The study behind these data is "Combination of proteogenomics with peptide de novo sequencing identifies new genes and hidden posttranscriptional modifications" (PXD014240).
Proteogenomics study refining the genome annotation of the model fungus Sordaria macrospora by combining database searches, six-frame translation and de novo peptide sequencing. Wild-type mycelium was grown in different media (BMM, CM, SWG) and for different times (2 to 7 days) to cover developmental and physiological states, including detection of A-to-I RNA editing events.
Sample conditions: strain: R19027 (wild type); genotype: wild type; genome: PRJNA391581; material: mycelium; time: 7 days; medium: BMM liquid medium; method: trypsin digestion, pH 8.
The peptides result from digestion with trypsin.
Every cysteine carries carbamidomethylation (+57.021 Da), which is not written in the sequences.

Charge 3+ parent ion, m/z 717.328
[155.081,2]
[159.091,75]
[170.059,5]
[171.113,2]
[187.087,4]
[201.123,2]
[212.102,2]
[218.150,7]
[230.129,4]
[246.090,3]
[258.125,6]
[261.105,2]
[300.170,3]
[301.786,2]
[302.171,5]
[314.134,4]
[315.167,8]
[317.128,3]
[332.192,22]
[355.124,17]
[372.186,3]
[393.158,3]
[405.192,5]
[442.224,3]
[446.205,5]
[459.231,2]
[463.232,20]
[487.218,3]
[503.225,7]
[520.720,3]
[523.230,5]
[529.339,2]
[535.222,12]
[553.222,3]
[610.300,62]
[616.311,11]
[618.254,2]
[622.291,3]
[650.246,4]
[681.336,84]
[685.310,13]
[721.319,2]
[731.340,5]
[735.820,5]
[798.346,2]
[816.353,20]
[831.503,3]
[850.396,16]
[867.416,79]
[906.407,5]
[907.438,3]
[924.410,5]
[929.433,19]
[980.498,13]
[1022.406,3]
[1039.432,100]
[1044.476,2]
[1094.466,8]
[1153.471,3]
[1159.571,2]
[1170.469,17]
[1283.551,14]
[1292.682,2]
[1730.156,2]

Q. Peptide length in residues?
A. The peptide is 18 residues long.

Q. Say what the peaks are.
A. 218.150 is y2; 332.192 is y3; 463.232 is y4; 610.300 is y5; 681.336 is y6; 867.416 is y7; 980.498 is y8; 355.124 is b3; 553.222 is b5; 924.410 is b8; 1039.432 is b9; 1170.469 is b10; 1283.551 is b11; 201.123 is y2-NH3; 315.167 is y3-NH3; 446.205 is y4-NH3; 850.396 is y7-NH3; 650.246 is b6-H2O; 1022.406 is b9-NH3; 212.102 is int. NP; 230.129 is int. WA-CO; 246.090 is int. MN; 258.125 is int. WA; 300.170 is int. LW; 314.134 is int. PTD; 317.128 is int. MNA; 372.186 is int. DKQ; 393.158 is int. FMN; 405.192 is int. WAF; 503.225 is int. KQDM; 685.310 is int. PTDKQD; 159.091 is imm W

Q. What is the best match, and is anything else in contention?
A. [Gln->pyro-Glu]-QENPTDKQDMLWAFMNAK
Certainty: high

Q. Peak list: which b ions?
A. b3, b5, b8, b9, b10 and b11.

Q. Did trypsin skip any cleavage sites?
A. Missed after K7; count 1.

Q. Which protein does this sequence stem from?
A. Cytochrome P450 (SMACR_07680, A0A8S8ZZI7), residues 222 to 239.